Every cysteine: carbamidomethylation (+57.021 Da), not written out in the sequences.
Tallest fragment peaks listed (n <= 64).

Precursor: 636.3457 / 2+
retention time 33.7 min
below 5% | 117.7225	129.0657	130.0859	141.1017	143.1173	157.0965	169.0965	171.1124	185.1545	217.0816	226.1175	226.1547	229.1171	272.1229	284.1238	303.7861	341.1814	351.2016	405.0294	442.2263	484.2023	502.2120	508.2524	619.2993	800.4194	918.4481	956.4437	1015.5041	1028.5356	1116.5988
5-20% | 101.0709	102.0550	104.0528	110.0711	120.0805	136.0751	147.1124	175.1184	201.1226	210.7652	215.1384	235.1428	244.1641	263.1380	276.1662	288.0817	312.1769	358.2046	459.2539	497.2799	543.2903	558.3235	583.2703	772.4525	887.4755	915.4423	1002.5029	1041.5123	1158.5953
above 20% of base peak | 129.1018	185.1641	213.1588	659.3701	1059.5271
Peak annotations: 129.1018 is y1-H2O; 130.0859 is y1-NH3; 147.1124 is y1; 157.0965 is internal-VG; 185.1641 is a2; 201.1226 is internal-TV; 213.1588 is b2; 215.1384 is internal-LT; 226.1547 is y2-H2O; 229.1171 is internal-DL; 244.1641 is y2; 272.1229 is internal-VGD; 288.0817 is internal-GDD; 341.1814 is y3-NH3; 358.2046 is y3; 442.2263 is y4-NH3; 459.2539 is y4; 558.3235 is y5; 659.3701 is y6; 772.4525 is y7; 887.4755 is y8; 1002.5029 is y9; 1041.5123 is y10-H2O; 1059.5271 is y10; 1158.5953 is y11
First choice: IVGDDLTVTNPK
ID confidence: very strong
Close rivals: n/a
PTMs: none | Mass error: -0.0 ppm | Matched intensity: 66% | Bond coverage: 11 of 11 | From protein: Enolase (LOC116297526, A0A6P8I1G4) | Position in protein: 362-373 | Precursor neutral mass: 1270.677 Da | Peptide ends: one end was not made by the enzyme | Residues the ladder does not order: none

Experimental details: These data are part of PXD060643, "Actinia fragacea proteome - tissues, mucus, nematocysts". The sample analysed here came from Actinia fragacea. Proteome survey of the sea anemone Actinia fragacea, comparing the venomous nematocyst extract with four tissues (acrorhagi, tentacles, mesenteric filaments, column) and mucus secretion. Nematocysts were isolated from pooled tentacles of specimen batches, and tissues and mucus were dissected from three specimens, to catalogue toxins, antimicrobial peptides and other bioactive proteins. Conditions of this sample: extract: SDT buffer protein extract, trypsin digest. The proteins had been digested by trypsin. Fragment spectra were generated by HCD and measured on Q Exactive HF.